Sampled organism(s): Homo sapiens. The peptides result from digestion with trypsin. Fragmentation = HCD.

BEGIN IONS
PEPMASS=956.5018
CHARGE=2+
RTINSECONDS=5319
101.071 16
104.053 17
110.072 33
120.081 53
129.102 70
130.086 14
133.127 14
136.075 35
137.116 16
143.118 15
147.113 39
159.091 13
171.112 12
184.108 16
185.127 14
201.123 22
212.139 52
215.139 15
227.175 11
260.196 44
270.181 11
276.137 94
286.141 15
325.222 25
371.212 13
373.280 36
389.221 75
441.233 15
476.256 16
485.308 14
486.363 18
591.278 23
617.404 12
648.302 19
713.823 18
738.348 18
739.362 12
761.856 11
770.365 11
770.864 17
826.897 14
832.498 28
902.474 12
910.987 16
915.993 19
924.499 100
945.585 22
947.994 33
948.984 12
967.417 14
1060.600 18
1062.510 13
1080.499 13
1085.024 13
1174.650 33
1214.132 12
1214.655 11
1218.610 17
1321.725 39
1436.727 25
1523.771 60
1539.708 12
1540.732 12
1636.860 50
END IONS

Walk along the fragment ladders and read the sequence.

From precursor m/z 956.5018 and charge 2+, the neutral mass comes to 1910.989 Da.

The y ladder begins at 19.018 (water plus a proton) and is read from the C-terminus:
y1 147.113: +128.095 = K
y2 260.196: +113.083 = L/I
y3 373.280: +113.084 = L/I
y4 486.363: +113.083 = L/I
y5 617.404: +131.041 = M
y7 832.498: +215.094 = a gap that fits N + T, or Q + S (order open)
y8 945.585: +113.087 = L/I
y9 1060.600: +115.015 = D
y10 1174.650: +114.050 = N
y11 1321.725: +147.075 = F
y13 1523.771: +202.046 = a gap that fits D + S (order open)
y14 1636.860: +113.089 = L/I
From the final y ion to the whole peptide (MH+): 275.14 = a gap that fits F + Q, or K + M(+15.99) (order open)

b series, read from the N-terminus, starting from a proton (1.007):
b2 276.137: +275.130 = a gap that fits F + Q, or K + M(+15.99) (order open)
b3 389.221: +113.084 = L/I
b4 476.256: +87.035 = S
b5 591.278: +115.022 = D
b6 738.348: +147.070 = F
b8 967.417: +229.069 = a gap that fits D + N (order open)
b9 1080.499: +113.082 = L/I
b? 1539.708: +459.209 = an open gap
Difference between MH+ less water and the last b ion: 354.28 = an open gap

Partial sequence: [275.130]LSDFNDL[215.094]MLLLK. I and L are not distinguished.

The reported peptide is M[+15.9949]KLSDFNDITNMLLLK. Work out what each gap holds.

M[+15.9949]K weighs 275.130, for the gap of 275.130.
TN weighs 215.091, for the gap of 215.094.
Total: 1910.985 Da calculated, 1910.989 Da from the precursor.

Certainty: almost certain
Fragment ions:
m/z 924.50: precursor-CH4SO++
m/z 276.14: b2+
m/z 389.22: b3+
m/z 129.10: y1-H2O+
m/z 1523.77: y13+
m/z 120.08: immonium F
m/z 212.14: b2-CH4SO+
m/z 1636.86: y14+
m/z 260.20: y2+
m/z 147.11: y1+
m/z 1321.73: y11+
m/z 373.28: y3+
m/z 1174.65: y10+
m/z 947.99: precursor-NH3++
m/z 832.50: y7+
m/z 1436.73: y12+
m/z 325.22: b3-CH4SO+
m/z 591.28: b5+
m/z 201.12: LS internal
m/z 945.59: y8+
m/z 648.30: b11++
m/z 1060.60: y9+
m/z 713.82: b12++
m/z 486.36: y4+
m/z 738.35: b6+
m/z 770.86: b13++ iso1
m/z 104.05: immonium M
m/z 476.26: b4+
m/z 215.14: IT internal
m/z 967.42: b8+
m/z 826.90: b14++
m/z 130.09: y1-NH3+
m/z 1080.50: b9+
m/z 371.21: b3-H2O+
m/z 1539.71: b13+
m/z 617.40: y5+
m/z 227.18: LL internal
m/z 761.86: b13-NH3++
m/z 770.37: b13++